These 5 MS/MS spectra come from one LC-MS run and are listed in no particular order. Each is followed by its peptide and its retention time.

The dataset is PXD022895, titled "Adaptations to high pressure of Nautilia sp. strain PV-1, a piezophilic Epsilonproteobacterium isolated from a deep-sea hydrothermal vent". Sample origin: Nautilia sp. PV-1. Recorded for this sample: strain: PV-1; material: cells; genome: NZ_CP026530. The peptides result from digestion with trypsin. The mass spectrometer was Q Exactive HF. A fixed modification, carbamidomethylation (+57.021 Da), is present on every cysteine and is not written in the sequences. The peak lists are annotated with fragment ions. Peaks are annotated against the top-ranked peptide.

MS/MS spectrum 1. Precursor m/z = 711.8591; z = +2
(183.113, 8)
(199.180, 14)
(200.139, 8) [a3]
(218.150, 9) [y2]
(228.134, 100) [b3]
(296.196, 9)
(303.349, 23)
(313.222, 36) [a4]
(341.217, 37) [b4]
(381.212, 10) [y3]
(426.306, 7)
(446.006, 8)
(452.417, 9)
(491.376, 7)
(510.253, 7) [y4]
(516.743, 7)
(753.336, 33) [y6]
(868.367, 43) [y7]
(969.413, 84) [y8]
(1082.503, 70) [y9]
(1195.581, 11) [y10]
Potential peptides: {"GGLILTN[Deamidated]NEEYAK": "fairly high"}
Recorded at 82.1 min

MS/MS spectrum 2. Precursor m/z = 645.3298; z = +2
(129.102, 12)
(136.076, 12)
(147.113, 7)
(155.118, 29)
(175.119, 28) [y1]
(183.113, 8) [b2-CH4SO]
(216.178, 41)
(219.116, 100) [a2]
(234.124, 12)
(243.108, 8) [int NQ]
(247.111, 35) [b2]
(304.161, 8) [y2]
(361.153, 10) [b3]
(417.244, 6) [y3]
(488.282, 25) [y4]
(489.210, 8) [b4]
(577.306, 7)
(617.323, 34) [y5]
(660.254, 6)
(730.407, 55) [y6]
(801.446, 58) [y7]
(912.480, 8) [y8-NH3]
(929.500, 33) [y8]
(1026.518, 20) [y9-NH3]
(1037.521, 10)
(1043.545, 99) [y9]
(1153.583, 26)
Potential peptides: {"M[Oxidation]VNQALEALER": "high"}
Recorded at 89.0 min

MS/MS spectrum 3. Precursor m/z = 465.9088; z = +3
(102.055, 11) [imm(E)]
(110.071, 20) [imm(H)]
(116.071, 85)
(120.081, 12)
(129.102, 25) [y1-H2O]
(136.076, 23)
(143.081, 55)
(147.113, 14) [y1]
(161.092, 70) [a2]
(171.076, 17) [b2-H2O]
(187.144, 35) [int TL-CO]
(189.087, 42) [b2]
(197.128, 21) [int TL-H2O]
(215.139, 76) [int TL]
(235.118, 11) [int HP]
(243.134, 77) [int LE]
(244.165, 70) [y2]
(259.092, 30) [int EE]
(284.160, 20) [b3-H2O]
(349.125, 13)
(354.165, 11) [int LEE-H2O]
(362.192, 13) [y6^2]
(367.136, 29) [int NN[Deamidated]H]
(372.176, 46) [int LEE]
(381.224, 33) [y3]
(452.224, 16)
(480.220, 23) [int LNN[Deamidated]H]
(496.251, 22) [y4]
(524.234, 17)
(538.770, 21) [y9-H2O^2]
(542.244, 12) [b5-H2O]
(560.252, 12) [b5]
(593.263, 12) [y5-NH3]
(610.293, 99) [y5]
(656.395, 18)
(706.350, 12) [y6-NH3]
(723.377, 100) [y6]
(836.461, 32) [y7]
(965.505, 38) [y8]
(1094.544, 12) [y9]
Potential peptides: {"STLEEILNN[Deamidated]HPK": "high"}
Recorded at 103.9 min

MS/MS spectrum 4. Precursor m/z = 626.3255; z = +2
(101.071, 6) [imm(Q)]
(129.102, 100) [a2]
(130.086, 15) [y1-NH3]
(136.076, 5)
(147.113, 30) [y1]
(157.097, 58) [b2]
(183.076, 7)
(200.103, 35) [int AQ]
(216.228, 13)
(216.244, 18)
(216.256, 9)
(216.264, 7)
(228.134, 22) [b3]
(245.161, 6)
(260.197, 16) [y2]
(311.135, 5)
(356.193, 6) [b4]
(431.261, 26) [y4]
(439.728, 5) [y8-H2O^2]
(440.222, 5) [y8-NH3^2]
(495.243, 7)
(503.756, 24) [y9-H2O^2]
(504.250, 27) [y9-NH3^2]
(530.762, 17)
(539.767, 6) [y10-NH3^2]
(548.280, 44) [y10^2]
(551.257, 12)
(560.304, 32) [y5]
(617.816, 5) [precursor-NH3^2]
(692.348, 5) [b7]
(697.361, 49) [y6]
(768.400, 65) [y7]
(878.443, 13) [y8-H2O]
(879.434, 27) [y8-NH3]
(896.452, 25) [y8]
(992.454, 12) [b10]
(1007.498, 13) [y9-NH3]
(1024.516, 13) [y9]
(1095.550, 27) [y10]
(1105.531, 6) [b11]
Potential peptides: {"GVAQQAHEGNLK": "high"}
Recorded at 62.3 min

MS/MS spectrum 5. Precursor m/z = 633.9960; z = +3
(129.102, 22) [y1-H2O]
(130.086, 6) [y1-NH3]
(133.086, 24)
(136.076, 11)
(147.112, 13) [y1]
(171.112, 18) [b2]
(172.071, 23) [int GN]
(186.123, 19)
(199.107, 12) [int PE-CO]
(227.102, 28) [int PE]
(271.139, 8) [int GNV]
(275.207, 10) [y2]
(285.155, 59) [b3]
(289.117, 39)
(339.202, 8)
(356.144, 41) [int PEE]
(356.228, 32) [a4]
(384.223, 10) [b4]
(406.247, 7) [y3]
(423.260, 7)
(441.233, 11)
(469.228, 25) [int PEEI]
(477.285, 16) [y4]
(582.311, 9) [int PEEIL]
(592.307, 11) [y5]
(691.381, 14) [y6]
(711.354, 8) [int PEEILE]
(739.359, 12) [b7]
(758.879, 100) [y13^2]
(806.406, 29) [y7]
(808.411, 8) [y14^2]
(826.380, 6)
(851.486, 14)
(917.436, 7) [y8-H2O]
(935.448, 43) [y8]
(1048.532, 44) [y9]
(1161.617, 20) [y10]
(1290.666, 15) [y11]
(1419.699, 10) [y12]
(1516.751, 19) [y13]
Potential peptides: {"IGNVPEEILEDVN[Deamidated]AMKK": "high"}
Recorded at 137.8 min